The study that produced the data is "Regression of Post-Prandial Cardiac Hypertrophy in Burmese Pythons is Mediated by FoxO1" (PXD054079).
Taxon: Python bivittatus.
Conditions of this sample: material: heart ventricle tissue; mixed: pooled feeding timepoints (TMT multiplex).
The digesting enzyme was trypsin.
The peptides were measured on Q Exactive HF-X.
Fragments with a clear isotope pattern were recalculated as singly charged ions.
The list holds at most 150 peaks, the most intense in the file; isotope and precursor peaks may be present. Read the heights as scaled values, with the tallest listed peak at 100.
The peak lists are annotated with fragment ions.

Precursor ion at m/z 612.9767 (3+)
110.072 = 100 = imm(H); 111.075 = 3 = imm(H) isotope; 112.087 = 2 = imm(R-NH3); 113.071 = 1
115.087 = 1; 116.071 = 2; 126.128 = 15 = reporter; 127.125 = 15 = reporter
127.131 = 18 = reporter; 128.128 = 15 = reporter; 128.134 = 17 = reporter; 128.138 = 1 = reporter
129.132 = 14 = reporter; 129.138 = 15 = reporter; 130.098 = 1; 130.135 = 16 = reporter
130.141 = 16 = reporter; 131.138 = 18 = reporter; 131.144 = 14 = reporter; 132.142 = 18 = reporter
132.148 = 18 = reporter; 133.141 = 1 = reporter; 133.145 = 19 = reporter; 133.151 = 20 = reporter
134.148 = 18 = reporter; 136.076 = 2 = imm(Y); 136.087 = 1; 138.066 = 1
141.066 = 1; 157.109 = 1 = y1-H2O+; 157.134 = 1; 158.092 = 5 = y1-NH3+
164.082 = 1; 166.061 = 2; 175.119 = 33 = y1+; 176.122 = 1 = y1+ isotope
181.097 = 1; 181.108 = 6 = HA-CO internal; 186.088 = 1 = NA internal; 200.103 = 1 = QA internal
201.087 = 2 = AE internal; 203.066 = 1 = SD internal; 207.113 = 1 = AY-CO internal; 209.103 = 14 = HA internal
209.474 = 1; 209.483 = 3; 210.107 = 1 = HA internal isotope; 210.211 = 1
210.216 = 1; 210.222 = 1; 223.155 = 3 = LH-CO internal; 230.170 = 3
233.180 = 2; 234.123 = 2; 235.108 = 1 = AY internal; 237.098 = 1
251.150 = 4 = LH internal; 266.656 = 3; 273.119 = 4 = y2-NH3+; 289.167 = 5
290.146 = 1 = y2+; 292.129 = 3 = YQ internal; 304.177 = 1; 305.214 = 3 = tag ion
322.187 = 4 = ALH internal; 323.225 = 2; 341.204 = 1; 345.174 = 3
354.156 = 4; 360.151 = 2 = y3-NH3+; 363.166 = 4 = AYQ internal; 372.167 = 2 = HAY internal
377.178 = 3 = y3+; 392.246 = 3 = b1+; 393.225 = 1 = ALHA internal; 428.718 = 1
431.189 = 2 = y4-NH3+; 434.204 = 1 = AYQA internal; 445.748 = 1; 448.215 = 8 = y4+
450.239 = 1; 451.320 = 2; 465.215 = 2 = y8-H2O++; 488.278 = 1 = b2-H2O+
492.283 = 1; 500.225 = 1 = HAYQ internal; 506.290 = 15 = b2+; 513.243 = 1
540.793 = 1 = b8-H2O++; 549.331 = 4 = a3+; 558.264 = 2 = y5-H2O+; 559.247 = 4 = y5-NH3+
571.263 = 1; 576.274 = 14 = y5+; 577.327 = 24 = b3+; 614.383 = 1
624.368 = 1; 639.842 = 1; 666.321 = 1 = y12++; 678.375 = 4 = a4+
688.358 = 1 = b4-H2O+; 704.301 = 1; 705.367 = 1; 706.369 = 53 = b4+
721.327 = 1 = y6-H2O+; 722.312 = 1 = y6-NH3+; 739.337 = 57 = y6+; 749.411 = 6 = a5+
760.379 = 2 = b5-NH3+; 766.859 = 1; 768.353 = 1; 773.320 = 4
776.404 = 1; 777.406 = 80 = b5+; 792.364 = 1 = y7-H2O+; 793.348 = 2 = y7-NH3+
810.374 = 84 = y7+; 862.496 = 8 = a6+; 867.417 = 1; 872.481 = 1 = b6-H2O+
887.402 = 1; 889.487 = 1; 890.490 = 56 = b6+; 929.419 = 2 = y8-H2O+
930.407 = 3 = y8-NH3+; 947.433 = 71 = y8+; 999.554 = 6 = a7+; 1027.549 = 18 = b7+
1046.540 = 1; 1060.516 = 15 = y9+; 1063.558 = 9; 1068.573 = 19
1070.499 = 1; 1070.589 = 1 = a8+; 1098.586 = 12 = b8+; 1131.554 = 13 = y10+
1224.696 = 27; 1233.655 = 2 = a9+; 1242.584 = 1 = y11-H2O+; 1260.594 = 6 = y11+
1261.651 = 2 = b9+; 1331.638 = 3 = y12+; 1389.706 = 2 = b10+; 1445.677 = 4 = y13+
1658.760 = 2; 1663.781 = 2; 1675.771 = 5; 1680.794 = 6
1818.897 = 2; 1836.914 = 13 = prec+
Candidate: [TMTpro]-SNAEALHAYQASDR
Est. probability: 0.99
PTMs: a TMTpro tag on the N-terminus
Chemical formula: C71[13C]7H122N22[15N]2O27
Calculated mass: 1835.9087 Da
Precursor error: -0.2 ppm
Explained intensity: 89%
Species: Python bivittatus
Observed mass: 1835.908 Da